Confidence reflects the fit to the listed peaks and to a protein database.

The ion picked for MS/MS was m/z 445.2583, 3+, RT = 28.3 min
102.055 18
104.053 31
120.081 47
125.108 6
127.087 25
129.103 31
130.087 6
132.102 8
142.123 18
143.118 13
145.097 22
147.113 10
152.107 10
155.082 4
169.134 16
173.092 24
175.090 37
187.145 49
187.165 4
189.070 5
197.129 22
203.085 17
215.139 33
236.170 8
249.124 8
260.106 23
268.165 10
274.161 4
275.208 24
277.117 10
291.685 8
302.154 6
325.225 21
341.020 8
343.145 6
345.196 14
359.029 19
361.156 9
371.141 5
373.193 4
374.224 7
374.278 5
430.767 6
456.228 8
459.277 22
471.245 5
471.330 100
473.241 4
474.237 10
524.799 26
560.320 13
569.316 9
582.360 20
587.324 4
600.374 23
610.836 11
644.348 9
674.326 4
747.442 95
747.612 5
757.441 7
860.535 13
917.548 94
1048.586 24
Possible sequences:
- LTAMGIFEPVKK	near certain
Mods: none
Chemical formula: C62H104N14O16S
Backbone bonds with an ion: 11 of 11
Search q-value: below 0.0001
From protein: Translation initiation factor 5A (eif5a, Q6LYN8)
Observed mass: 1332.753 Da
Order taken from the database: none
Fragment assignments: 471.330 (y4+) | 747.442 (y6+) | 917.548 (y8+) | 187.145 (a2+) | 120.081 (imm. F) | 175.090 (internal AM-CO) | 215.139 (b2+) | 104.053 (imm. M) | 129.103 (y1-H2O+) | 524.799 (y9++) | 275.208 (y2+) | 1048.586 (y9+) | 173.092 (internal TA) | 600.374 (y5+) | 260.106 (internal AMG) | 459.277 (y8++) | 197.129 (b2-H2O+) | 145.097 (internal TA-CO) | 325.225 (internal PVK) | 582.360 (y5-H2O+) | 102.055 (imm. E) | 203.085 (internal AM) | 860.535 (y7+) | 560.320 (y10++) | 610.836 (y11++) | 147.113 (y1+) | 277.117 (internal FE) | 474.237 (b5+) | 268.165 (b3-H2O+) | 569.316 (b6-H2O+) | 361.156 (internal TAMG) | 291.685 (y5-H2O++) | 456.228 (b5-H2O+) | 236.170 (y4++) | 249.124 (internal FE-CO) | 374.224 (y6++) | 302.154 (internal MGI) | 130.087 (y1-NH3+) | 430.767 (y7++) | 189.070 (internal MG) | 374.278 (y3+) | 373.193 (internal AMGI) | 473.241 (internal FEPV) | 587.324 (b6+) | 155.082 (internal TA-H2O)

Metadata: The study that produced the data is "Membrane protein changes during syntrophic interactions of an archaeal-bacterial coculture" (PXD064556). Species in the dataset: Nitratidesulfovibrio vulgaris str. Hildenborough and Methanococcus maripaludis S2. Sample conditions: treatment: monoculture; material: whole cells; medium: CCMA medium, anaerobic, 37 °C; time: stationary phase. Digestion of the proteins employed trypsin. Acquisition: HCD on Orbitrap Exploris 480.